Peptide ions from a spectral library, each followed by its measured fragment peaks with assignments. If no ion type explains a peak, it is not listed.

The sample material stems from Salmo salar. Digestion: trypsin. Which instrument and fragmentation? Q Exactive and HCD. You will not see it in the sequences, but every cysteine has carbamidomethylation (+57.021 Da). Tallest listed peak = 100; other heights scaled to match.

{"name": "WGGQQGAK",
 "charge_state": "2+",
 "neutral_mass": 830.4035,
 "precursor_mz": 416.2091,
 "moz": [129.102, 130.086, 147.112, 159.091, 200.139, 218.150, 301.129, 407.695, 531.287, 628.304, 645.329],
 "y": [4, 2, 2, 100, 2, 3, 7, 4, 22, 14, 36],
 "assignment": ["y1-H2O", "y1-NH3", "y1", "Imm-W", "y2-H2O", "y2", "b3", "p-NH3²⁺", "y5", "y7-NH3", "y7"]}
Estimated confidence: 95%

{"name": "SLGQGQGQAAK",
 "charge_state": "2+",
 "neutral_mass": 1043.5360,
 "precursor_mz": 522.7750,
 "moz": [129.102, 130.087, 147.113, 173.128, 186.088, 201.123, 289.188, 400.221, 414.202, 474.266, 659.347, 827.399, 844.429],
 "y": [8, 7, 11, 100, 11, 23, 9, 4, 4, 11, 34, 7, 24],
 "assignment": ["y1-H2O", "y1-NH3", "y1", "a2", "GQ internal", "b2", "y3", "y4-NH3", "y9-NH3²⁺", "y5", "y7", "b9", "y9"]}
Estimated confidence: 99%